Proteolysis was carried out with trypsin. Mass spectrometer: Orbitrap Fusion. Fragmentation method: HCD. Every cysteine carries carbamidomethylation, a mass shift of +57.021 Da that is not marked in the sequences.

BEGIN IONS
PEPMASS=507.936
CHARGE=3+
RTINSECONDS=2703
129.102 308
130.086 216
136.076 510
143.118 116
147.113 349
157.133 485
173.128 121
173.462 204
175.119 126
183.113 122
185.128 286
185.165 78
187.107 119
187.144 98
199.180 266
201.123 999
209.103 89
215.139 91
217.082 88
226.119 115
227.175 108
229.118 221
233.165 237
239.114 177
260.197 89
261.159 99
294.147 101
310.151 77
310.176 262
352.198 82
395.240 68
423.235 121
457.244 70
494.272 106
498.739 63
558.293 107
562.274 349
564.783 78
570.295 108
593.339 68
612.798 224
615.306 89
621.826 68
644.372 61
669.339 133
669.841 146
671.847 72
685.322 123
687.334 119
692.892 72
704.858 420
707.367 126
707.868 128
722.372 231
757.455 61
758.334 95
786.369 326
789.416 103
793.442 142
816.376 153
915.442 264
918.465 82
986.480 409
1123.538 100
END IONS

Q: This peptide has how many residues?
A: A total of 13 residues.

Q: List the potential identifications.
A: IAITHAVEETFYK - 99%

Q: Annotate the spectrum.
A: 201.123 is int VE-CO, 136.076 is immonium Y, 157.133 is a2, 704.858 is y12^2+, 986.480 is y8, 562.274 is y9^2+, 147.113 is y1, 129.102 is y1-H2O, 185.128 is b2, 915.442 is y7, 310.176 is y2, 612.798 is y10^2+, 229.118 is int VE, 130.086 is y1-NH3, 239.114 is int TH, 816.376 is y6, 669.841 is y11^2+ isotope, 669.339 is y11^2+, 423.235 is int AITH, 687.334 is y5, 558.293 is y4, 1123.538 is y9, 187.144 is int IT-CO, 215.139 is int IT, 209.103 is int HA, 352.198 is int ITH, 310.151 is int THA, 457.244 is y3

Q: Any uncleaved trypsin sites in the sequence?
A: It has none.